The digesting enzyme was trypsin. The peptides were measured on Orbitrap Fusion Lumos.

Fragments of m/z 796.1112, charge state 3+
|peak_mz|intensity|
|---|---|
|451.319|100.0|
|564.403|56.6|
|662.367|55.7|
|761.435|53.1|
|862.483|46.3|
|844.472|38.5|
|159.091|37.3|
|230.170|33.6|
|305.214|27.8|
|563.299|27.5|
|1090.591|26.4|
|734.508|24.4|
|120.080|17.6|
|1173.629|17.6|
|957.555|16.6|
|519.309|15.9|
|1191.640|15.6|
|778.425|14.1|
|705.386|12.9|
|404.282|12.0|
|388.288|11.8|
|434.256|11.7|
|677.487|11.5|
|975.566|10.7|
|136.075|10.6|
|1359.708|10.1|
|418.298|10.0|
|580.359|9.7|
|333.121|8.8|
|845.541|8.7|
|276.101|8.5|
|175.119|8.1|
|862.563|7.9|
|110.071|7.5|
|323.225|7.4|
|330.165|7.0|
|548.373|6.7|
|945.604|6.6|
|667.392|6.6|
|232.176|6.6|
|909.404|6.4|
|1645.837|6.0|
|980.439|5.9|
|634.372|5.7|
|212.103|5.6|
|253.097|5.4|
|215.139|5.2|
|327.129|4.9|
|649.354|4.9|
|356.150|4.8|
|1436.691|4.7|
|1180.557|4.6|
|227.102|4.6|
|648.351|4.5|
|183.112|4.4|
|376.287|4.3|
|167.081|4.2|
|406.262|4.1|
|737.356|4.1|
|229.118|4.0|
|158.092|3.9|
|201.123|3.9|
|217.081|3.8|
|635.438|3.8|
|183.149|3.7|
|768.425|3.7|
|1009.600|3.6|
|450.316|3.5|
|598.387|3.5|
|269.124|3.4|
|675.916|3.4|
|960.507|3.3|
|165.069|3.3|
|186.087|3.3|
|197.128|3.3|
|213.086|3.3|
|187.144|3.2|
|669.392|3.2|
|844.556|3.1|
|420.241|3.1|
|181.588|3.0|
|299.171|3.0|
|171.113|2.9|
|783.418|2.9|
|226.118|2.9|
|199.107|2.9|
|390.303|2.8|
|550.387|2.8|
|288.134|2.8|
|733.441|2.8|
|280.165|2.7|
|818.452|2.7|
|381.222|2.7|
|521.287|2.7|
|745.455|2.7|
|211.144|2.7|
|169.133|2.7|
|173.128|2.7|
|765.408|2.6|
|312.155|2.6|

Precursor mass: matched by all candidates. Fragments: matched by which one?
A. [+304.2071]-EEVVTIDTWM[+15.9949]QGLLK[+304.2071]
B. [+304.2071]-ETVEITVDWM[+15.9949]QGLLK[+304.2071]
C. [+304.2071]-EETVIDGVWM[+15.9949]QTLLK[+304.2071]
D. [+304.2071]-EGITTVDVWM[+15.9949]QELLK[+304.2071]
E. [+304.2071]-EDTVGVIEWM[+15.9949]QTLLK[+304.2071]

A = [+304.2071]-EEVVTIDTWM[+15.9949]QGLLK[+304.2071].

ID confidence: 99%
Peak annotations: 158.092 QG-CO internal; 159.091 immonium W; 171.113 GL internal; 173.128 VT-CO internal; 183.112 VT-H2O internal; 186.087 QG internal; 187.144 TI-CO internal; 197.128 TI-H2O internal; 201.123 VT internal; 215.139 TI internal; 217.081 DT internal; 229.118 EV internal; 276.101 M[+15.9949]Q internal; 288.134 TW internal; 299.171 QGL internal; 305.214 whole tag; 312.155 TID-H2O internal; 330.165 TID internal; 333.121 M[+15.9949]QG internal; 406.262 a1; 434.256 b1; 451.319 y1; 563.299 b2; 564.403 y2; 634.372 a3; 662.367 b3; 677.487 y3; 733.441 a4; 734.508 y4; 761.435 b4; 844.472 b5-H2O; 845.541 y5-NH3; 862.483 b5; 862.563 y5; 945.604 y6-CH4SO; 957.555 b6-H2O; 975.566 b6; 1009.600 y6; 1090.591 b7; 1173.629 b8-H2O; 1191.640 b8; 1359.708 b9-H2O; 1645.837 b12-CH4SO